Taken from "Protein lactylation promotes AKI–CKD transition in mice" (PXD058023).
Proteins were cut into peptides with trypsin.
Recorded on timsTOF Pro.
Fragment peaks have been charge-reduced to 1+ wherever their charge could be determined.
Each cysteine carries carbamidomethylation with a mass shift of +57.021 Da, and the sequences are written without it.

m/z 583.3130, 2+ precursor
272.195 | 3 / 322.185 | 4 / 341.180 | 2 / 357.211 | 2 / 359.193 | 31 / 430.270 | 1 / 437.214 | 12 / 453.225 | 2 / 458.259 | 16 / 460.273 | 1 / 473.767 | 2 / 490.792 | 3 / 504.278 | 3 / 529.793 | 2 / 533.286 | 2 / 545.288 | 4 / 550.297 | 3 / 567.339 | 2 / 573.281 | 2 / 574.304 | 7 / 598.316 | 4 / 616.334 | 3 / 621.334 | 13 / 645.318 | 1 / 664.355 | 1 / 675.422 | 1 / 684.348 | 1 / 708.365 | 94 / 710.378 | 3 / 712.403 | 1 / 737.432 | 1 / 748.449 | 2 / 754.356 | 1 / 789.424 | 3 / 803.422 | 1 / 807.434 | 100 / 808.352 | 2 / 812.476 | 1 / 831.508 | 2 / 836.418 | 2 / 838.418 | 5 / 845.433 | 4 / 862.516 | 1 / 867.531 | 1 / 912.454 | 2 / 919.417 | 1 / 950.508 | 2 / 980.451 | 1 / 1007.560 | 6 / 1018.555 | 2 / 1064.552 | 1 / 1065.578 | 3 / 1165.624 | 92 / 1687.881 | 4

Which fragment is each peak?
322.19 [y(2)], 437.21 [y(3)], 550.30 [y(4)], 621.33 [y(5)], 708.37 [y(6)], 807.43 [y(7)], 1007.56 [y(8)], 504.28 [y(8)++], 1064.55 [y(9)], 359.19 [b(3)], 458.26 [b(4)], 545.29 [b(5)], 616.33 [b(6)], 789.42 [y(7)-H2O], 341.18 [b(3)-H2O], 598.32 [b(6)-H2O], 574.30 [parent-H2O++], 1165.62 [parent], 357.21 [int. GK(lac)V]

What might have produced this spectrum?
TGK(lac)VSAIDFR
ID confidence: 0.90

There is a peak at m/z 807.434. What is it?
The ion at m/z 807.434 is y(7), corresponding to the last 7 residues (VSAIDFR), charge 1+.

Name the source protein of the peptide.
Electrogenic aspartate/glutamate antiporter SLC25A13, mitochondrial (Slc25a13, Q9QXX4), residues 175 to 184.